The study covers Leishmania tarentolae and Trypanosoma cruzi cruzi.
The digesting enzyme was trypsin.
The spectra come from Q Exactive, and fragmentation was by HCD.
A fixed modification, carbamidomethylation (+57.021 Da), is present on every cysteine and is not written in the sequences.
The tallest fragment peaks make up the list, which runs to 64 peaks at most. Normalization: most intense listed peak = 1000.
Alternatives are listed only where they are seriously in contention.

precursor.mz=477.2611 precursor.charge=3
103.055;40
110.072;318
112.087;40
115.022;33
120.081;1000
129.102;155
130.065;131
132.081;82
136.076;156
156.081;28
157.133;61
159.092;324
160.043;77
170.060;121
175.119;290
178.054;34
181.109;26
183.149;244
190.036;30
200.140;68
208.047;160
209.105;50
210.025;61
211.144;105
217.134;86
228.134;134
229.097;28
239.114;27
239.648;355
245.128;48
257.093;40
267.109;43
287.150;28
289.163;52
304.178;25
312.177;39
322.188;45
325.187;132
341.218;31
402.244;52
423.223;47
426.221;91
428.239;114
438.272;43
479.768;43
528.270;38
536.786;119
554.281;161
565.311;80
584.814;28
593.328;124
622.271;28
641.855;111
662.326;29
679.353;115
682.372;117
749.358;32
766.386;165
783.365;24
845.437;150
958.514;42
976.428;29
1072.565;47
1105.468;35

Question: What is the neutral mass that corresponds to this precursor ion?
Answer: Taking the proton mass 1.00728 off the m/z and then multiplying by 3 gives 1428.761 Da.

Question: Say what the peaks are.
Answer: y1 at 175.119; y2 at 312.177; y3 at 426.221; y4 at 554.281; y5 at 682.372; y6 at 845.437; y6(2+) at 423.223; y7 at 958.514; y7(2+) at 479.768; y8 at 1072.565; y8(2+) at 536.786; y9(2+) at 593.328; y10(2+) at 641.855; y10(3+) at 428.239; b2 at 245.128; y8-NH3(2+) at 528.270; y9-NH3(2+) at 584.814; a2 at 217.134; int. PL-CO at 183.149; int. LN-CO at 200.140; int. PL at 211.144; int. LN at 228.134; int. PLN at 325.187; int. LNL at 341.218; int. PLNL at 438.272; immonium H at 110.072; immonium R-NH3 at 112.087; immonium F at 120.081; immonium Y at 136.076

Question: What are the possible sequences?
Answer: FPLNLYKQNHR
Estimated confidence: 99%
Not ruled out: none in contention
Probable co-eluting peptide: WSNYLRN/2 at m/z 476.74, with y2 at 289.163; y3 at 402.244; y4 at 565.311; y5 at 679.353; y6 at 766.386